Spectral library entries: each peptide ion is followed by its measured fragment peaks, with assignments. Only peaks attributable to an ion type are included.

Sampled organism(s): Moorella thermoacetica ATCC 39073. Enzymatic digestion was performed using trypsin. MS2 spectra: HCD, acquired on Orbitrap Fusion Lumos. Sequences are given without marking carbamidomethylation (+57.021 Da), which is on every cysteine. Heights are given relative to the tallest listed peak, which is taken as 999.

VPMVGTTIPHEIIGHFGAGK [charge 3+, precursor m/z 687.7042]
169.134 275 a2
197.129 303 b2
201.106 566 int(PM-CO)
229.101 591 int(PM)
235.120 205 int(PH)
328.169 376 b3
332.193 168 y4
479.262 208 y5
583.309 136 y11 2+
616.320 112 y6
631.837 677 y12 2+
654.682 219 y19 3+
655.015 511 y19 3+ isotope
673.343 315 y7
786.426 300 y8
809.429 126 y16-NH3 2+
817.939 434 y16 2+
818.439 483 y16 2+ isotope
867.470 384 y17 2+
867.972 678 y17 2+ isotope
899.515 265 y9
932.996 264 y18 2+
933.493 489 y18 2+ isotope
1028.553 286 y10
1165.618 127 y11
1262.665 999 y12
Reliability: near certain, 99%

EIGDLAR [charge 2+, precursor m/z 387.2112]
145.061 20 int(GD-CO)
157.134 42 int(LA-CO)
158.093 46 y1-NH3
173.056 26 int(GD)
175.119 312 y1
185.129 25 int(LA)
215.139 418 a2
225.124 102 b2-H2O
229.131 77 y2-NH3
246.156 219 y2
286.140 70 int(IGD)
342.214 35 y3-NH3
359.240 581 y3
397.172 31 b4-H2O
456.254 18 y4-H2O
474.265 105 y4
513.277 75 y5-H2O
514.261 37 y5-NH3
531.289 999 y5
644.375 33 y6
Reliability: near certain, 99%

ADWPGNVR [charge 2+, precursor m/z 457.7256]
159.077 57 a2
159.092 672 Imm-W
175.119 266 y1
271.656 105 y5 2+
356.183 71 y6-NH3 2+
445.252 137 y4
525.279 55 y5-NH3
542.305 999 y5
728.386 97 y6
Reliability: very likely, 90%

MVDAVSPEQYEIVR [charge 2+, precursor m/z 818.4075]
159.077 21 int(DA-CO)
175.119 70 y1
187.071 45 int(DA)
187.108 20 int(VS)
203.121 287 a2
215.102 22 int(VD)
231.116 110 b2
258.144 25 int(AVS)
274.187 29 y2
286.140 187 int(VDA)
346.143 320 b3
355.161 63 int(PEQ)
373.171 26 int(DAVS)
385.209 24 int(VDAV)
387.271 42 y3
389.185 59 a4
417.180 228 b4
517.271 35 y8 2+
560.787 21 y9 2+
647.267 24 int(PEQYE)
679.377 45 y5
760.355 18 int(PEQYEI)
807.436 96 y6
936.477 51 y7
1016.499 24 y8-NH3
1033.532 664 y8
1102.552 34 y9-H2O
1120.564 999 y9
1219.632 241 y10
1290.670 109 y11
1405.697 221 y12
Reliability: near certain, 99%